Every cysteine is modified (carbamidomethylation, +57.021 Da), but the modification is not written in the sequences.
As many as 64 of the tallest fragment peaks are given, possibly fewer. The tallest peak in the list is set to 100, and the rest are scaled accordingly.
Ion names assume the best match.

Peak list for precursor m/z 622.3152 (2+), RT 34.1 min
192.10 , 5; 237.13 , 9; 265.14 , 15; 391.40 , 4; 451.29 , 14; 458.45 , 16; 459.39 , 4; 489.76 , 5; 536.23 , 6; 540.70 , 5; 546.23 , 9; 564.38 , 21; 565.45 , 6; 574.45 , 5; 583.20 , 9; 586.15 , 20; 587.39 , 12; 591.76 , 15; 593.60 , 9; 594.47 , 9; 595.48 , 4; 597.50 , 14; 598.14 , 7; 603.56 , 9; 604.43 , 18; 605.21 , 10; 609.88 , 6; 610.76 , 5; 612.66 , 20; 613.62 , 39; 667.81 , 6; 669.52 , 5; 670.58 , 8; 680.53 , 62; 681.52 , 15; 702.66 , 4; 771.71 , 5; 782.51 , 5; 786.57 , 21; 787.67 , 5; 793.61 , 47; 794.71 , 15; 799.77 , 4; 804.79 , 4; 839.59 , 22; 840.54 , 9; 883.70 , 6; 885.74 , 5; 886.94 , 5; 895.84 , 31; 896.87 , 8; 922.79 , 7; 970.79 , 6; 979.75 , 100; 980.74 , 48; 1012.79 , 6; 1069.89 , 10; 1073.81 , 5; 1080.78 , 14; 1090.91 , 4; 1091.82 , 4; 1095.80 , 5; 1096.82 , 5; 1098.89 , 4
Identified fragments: 391.40 y3 +MLK | 593.60 y5 +TT | 680.53 y6 +S | 793.61 y7 +I | 922.79 y8 +E | 979.75 y9 +G | 1080.78 y10 +T | 265.14 b2 +YT | 451.29 b4 +GE | 564.38 b5 +I | 237.13 a2 | 613.62 precursor-H2O²⁺ | 565.45 b5 M+1 | 681.52 y6 M+1 | 794.71 y7 M+1 | 980.74 y9 M+1
Sequence: YTGEISTTMLK
Certainty: 99%
Also possible: nothing close
Theoretical neutral mass: 1242.6166 Da | Share of listed intensity explained: 51% | Cleavages seen: 7 of 10 | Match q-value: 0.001 | Source protein: Triosephosphate isomerase (tpiA, Q6MSF2) | Residues: 71-81 | Precursor neutral mass: 1242.616 Da

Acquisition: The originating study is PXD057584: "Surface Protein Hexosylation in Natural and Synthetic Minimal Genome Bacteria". The study's record names Mycoplasmoides genitalium G37 and Mycoplasma mycoides subsp. capri str. GM12. Stationary-phase cells grown in SP4 with maltose, PBS-washed, osmotically lysed, membranes pelleted at 36,000 x g; Rapigest, reduction/alkylation, trypsin/Lys-C digest, C18 cleanup; nanoLC C18 on Orbitrap Velos Pro, top-18 CID DDA. Sample details: strain: JCVI-Syn3A; material: membrane-enriched cell fraction; genotype: synthetic minimal genome; medium: SP4 medium with 3 mg/mL maltose; time: stationary phase; extract: trypsin/Lys-C digest, C18 cleanup. Digestion of the proteins employed trypsin. Spectra were acquired on LTQ Orbitrap Velos Pro. Low-resolution MS/MS; allow 0.5 m/z on fragment masses.